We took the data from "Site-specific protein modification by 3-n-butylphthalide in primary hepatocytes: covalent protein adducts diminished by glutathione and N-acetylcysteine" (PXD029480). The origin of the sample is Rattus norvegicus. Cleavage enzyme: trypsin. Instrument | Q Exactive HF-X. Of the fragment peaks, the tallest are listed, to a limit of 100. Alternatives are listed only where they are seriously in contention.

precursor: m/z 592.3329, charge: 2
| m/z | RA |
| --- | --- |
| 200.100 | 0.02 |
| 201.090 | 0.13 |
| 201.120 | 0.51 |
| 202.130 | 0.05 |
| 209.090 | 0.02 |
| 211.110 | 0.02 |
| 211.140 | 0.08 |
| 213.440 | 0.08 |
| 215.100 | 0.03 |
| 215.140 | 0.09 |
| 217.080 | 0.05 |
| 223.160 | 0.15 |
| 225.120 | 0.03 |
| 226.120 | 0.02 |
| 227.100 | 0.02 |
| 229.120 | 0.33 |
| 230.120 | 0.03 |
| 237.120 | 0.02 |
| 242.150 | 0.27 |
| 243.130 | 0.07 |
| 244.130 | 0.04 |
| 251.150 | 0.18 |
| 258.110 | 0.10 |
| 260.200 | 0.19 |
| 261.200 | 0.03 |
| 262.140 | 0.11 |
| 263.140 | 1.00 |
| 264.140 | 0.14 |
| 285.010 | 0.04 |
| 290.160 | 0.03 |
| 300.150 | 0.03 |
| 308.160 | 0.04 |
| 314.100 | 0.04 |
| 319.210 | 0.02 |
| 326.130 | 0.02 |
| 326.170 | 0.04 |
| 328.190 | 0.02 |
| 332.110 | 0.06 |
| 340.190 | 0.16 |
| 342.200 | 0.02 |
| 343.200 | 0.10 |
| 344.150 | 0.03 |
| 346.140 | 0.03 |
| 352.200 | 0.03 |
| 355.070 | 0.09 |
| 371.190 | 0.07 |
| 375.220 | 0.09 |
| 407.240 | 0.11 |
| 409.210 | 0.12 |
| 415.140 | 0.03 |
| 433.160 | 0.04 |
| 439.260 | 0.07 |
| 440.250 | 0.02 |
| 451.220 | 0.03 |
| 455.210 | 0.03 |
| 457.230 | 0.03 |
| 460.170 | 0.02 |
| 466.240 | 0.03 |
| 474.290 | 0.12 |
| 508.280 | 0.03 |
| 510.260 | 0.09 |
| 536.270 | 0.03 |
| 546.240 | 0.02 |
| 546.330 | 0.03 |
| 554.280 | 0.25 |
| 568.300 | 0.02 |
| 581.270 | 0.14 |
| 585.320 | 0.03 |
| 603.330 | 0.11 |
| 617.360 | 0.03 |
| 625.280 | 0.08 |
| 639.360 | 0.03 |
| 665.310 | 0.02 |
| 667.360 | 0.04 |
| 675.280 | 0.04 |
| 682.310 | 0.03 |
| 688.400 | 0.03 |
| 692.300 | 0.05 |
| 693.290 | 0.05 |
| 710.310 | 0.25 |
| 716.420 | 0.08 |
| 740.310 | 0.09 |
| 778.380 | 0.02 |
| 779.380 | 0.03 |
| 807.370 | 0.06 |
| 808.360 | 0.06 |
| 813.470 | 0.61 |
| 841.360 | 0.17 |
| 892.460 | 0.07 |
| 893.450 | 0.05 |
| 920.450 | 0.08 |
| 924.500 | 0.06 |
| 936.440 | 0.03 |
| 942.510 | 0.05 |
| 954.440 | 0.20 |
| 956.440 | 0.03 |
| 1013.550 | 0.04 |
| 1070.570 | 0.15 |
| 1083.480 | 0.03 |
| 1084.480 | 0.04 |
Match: LGAEPLEVDLK (secure, 99%)
Modifications: none; Molecular formula: C53H90N12O18; Error: +1.4 ppm; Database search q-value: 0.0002; Species: Rattus norvegicus; Termini: one end was not made by the enzyme
Annotated peaks: 242.15 -> b3, 258.11 -> internal-GAE, 260.20 -> y2, 342.20 -> internal-LEV, 371.19 -> b4, 375.22 -> y3, 407.24 -> y7++, 457.23 -> internal-LEVD, 474.29 -> y4, 554.28 -> internal-PLEVD, 585.32 -> y5-H2O, 603.33 -> y5, 667.36 -> internal-PLEVDL, 716.42 -> y6, 813.47 -> y7, 924.50 -> y8-H2O, 942.51 -> y8, 1013.55 -> y9, 1070.57 -> y10